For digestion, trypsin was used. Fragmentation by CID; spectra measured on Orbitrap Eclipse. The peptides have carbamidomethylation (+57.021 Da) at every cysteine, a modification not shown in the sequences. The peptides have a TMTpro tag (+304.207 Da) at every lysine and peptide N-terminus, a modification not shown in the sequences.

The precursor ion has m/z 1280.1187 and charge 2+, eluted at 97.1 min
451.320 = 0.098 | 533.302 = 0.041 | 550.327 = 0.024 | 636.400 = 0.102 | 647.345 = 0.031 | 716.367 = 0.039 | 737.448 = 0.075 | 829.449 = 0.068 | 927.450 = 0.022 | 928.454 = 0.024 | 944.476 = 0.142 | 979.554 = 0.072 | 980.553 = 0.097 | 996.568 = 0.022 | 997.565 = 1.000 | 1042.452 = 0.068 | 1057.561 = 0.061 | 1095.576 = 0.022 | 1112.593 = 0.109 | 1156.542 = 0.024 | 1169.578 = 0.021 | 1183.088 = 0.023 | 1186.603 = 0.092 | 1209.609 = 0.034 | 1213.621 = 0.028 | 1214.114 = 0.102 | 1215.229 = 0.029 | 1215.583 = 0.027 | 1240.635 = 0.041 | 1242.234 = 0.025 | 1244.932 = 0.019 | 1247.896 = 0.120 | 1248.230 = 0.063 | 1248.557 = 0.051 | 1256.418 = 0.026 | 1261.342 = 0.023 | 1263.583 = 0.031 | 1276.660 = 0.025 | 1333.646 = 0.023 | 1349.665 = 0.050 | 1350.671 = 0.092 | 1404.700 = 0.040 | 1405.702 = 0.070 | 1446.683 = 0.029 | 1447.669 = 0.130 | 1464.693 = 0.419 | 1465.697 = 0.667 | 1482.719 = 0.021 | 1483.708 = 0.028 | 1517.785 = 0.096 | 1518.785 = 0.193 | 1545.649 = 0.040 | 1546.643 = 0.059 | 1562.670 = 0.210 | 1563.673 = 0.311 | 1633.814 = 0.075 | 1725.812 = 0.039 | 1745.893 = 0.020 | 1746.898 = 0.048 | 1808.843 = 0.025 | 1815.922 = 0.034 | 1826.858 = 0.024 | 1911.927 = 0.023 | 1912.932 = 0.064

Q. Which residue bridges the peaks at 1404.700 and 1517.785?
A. Peak-to-peak difference 113.085; matches leucine or isoleucine (L/I), residue mass 113.084.

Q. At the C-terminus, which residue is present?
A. Lysine, K.

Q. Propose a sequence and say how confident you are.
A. NNNS[Phospho]IDLEYDPYTGQK (prob. 0.99)

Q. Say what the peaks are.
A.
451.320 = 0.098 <y1> | 533.302 = 0.041 <b2> | 550.327 = 0.024 <none> | 636.400 = 0.102 <y3> | 647.345 = 0.031 <b3> | 716.367 = 0.039 <b4-H3PO4> | 737.448 = 0.075 <y4> | 829.449 = 0.068 <b5-H3PO4> | 927.450 = 0.022 <none> | 928.454 = 0.024 <none> | 944.476 = 0.142 <b6-H3PO4> | 979.554 = 0.072 <y6-H2O> | 980.553 = 0.097 <none> | 996.568 = 0.022 <none> | 997.565 = 1.000 <y6> | 1042.452 = 0.068 <b6> | 1057.561 = 0.061 <b7-H3PO4> | 1095.576 = 0.022 <none> | 1112.593 = 0.109 <y7> | 1156.542 = 0.024 <none> | 1169.578 = 0.021 <none> | 1183.088 = 0.023 <none> | 1186.603 = 0.092 <b8-H3PO4> | 1209.609 = 0.034 <none> | 1213.621 = 0.028 <none> | 1214.114 = 0.102 <none> | 1215.229 = 0.029 <none> | 1215.583 = 0.027 <none> | 1240.635 = 0.041 <none> | 1242.234 = 0.025 <none> | 1244.932 = 0.019 <none> | 1247.896 = 0.120 <none> | 1248.230 = 0.063 <none> | 1248.557 = 0.051 <none> | 1256.418 = 0.026 <none> | 1261.342 = 0.023 <none> | 1263.583 = 0.031 <none> | 1276.660 = 0.025 <none> | 1333.646 = 0.023 <none> | 1349.665 = 0.050 <b9-H3PO4> | 1350.671 = 0.092 <none> | 1404.700 = 0.040 <y9> | 1405.702 = 0.070 <none> | 1446.683 = 0.029 <none> | 1447.669 = 0.130 <none> | 1464.693 = 0.419 <b10-H3PO4> | 1465.697 = 0.667 <b10-H3PO4 isotope> | 1482.719 = 0.021 <none> | 1483.708 = 0.028 <none> | 1517.785 = 0.096 <y10> | 1518.785 = 0.193 <none> | 1545.649 = 0.040 <b10-NH3> | 1546.643 = 0.059 <b10-NH3 isotope> | 1562.670 = 0.210 <b10> | 1563.673 = 0.311 <b10 isotope> | 1633.814 = 0.075 <none> | 1725.812 = 0.039 <none> | 1745.893 = 0.020 <y12> | 1746.898 = 0.048 <none> | 1808.843 = 0.025 <none> | 1815.922 = 0.034 <none> | 1826.858 = 0.024 <none> | 1911.927 = 0.023 <none> | 1912.932 = 0.064 <none>

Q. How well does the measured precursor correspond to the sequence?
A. With a calculated m/z of 1280.1166, the error comes to +1.6 ppm.